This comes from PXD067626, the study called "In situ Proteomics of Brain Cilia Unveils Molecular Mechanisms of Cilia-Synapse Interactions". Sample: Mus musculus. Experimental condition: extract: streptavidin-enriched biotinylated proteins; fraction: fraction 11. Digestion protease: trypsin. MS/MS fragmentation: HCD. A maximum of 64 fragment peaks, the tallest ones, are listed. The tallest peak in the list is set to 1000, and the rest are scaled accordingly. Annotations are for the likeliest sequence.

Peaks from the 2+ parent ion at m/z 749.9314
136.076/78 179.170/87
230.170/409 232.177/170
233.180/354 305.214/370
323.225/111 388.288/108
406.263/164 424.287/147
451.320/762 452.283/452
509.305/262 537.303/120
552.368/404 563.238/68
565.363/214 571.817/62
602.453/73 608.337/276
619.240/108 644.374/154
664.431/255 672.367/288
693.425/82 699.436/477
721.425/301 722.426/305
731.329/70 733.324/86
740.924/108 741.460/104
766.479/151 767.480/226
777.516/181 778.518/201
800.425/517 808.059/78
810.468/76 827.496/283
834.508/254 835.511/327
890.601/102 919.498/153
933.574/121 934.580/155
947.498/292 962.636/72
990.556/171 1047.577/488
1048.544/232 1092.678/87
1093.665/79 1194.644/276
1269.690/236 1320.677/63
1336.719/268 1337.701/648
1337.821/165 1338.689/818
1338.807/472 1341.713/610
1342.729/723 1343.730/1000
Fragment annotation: y1 +K(tmtpro) (451.32), y2 +T (552.37), y3 +F (699.44), y4 +Q (827.50), y5 +Y (990.56), y6 +G (1047.58), b1 +(tmtpro)-F (452.28), b2 +G (509.31), b3 +Y (672.37), b4 +Q (800.43), b5 +F (947.50), b6 +T (1048.54), y4-NH3 (810.47), a1 (424.29), a3 (644.37), a5 (919.50), parent-H2O++ (740.92), immonium Y (136.08), intact tag (305.21)
Likeliest peptide: (tmtpro)-FGYQFTK(tmtpro) 0.99
Monoisotopic mass: 1497.8477 Da
Mass error: +0.4 ppm
Share of listed intensity explained: 35%
Bond coverage: 6 of 6
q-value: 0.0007
Source protein: Tropomodulin-2 (Tmod2, Q9JKK7)
Species: Mus musculus
Precursor neutral mass: 1497.848 Da
Order taken from the database: none